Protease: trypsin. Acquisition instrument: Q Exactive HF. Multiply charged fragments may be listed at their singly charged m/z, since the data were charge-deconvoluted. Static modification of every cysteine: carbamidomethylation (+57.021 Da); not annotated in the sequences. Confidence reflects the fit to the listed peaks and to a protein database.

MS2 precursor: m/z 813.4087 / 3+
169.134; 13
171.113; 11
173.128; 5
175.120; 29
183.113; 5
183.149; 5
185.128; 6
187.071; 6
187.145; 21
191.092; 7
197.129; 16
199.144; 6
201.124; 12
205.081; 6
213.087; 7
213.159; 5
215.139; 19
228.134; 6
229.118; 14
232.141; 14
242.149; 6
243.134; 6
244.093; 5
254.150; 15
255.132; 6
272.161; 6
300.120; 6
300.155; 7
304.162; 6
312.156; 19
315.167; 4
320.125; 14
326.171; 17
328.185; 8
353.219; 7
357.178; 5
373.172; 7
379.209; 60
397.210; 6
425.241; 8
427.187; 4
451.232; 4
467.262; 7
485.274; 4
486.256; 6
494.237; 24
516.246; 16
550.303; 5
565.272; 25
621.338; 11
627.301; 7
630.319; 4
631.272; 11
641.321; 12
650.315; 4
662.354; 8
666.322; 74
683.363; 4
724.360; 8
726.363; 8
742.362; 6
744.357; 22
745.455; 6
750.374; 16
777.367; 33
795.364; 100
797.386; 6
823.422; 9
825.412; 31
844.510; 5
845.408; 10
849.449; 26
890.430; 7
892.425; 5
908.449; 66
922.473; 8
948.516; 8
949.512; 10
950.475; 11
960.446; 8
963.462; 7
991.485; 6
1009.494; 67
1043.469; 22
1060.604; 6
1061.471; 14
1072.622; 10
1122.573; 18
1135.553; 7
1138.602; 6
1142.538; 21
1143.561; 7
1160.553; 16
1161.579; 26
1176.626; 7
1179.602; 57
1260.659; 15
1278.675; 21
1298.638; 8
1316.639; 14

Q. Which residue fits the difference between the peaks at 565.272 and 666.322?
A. It works out to 101.050, which fits threonine (T) (residue mass 101.048).

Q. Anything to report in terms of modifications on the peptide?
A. No, none.

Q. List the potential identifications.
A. FGDPVDLTDTVVGLTLETADFGR - 99%

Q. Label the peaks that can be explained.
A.
y7	795.364
y6	666.322
y9	1009.494
y8	908.449
y3	379.209
y11	1179.602
y1	175.120
y5	565.272
y4	494.237
b7	744.357
b10-H2O	1043.469
y12	1278.675
b11-H2O	1142.538
LT-CO internal	187.145
LT internal	215.139
DPV internal	312.156
y10	1122.573
PV internal	197.129
b5	516.246
b11	1160.553
GLT-H2O internal	254.150
y12-H2O	1260.659
b10	1061.471
b13	1316.639
y2	232.141
DL internal	229.118
b3	320.125
PV-CO internal	169.134
TV internal	201.124
GL internal	171.113
b6	631.272
b8	845.408
VDL internal	328.185
PVDL internal	425.241
b13-H2O	1298.638
DP internal	213.087
y8-H2O	890.430
GLT internal	272.161
AD internal	187.071
VV internal	199.144
LE internal	243.134
y9-H2O	991.485
TV-CO internal	173.128
TV-H2O internal	183.113

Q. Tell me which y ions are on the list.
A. y1, y2, y3, y4, y5, y6, y7, y8, y9, y10, y11 and y12.